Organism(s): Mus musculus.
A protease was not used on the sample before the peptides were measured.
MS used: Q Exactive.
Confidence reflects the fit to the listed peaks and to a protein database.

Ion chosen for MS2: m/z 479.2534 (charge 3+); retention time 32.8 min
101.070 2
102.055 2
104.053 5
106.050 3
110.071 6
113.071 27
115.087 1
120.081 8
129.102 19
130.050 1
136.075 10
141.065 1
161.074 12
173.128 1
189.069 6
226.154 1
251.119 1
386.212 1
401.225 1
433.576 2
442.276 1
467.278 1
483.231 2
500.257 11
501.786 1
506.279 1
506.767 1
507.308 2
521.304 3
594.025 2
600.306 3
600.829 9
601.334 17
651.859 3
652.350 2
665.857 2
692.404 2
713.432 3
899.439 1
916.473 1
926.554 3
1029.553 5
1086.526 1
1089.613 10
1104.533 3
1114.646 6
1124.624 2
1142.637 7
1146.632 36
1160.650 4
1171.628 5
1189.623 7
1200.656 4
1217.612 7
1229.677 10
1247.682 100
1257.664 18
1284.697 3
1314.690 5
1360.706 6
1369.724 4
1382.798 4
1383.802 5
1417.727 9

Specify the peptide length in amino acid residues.
The peptide is 13 residues long.

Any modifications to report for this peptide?
The answer is no.

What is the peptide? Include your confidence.
GMTGYGRPRQIIS (0.99)

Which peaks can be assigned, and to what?
106.050 -> y1 +S, 713.432 -> y6, 926.554 -> y8 +GR, 1089.613 -> y9 +Y, 1146.632 -> y10 +G, 1247.682 -> y11 +T, 189.069 -> b2 +GM, 1104.533 -> b10, 1217.612 -> b11 +I, 665.857 -> b12²⁺ +I, 1229.677 -> y11-H2O, 1360.706 -> y12-H2O, 1086.526 -> b10-H2O, 600.306 -> b11-H2O²⁺, 161.074 -> a2, 1189.623 -> a11, 101.070 -> imm Q, 104.053 -> imm M, 136.075 -> imm Y

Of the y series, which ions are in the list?
y1, y6, y8, y9, y10 and y11.

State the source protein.
Transgelin (Tagln, P37804), residues 189 to 201.

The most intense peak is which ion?
Ion: y11. m/z: 1247.682. Corresponds to the last 11 residues (TGYGRPRQIIS), charge 1+.

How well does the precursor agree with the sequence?
The theoretical m/z is 479.2540, which gives an error of -1.2 ppm.